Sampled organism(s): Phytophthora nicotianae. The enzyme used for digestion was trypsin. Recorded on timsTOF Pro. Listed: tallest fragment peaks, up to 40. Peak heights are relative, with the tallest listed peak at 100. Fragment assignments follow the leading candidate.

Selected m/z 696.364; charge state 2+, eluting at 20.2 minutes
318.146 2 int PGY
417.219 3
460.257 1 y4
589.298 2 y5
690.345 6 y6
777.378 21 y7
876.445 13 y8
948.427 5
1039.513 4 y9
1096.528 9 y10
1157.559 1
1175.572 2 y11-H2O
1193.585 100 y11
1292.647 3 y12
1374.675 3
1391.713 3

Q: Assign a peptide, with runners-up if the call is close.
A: VVPGYVSTEVDAR (prob. 0.99)

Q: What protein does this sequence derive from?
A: Transaldolase (AM587_10015854, W2LGM5), residues 100 to 112.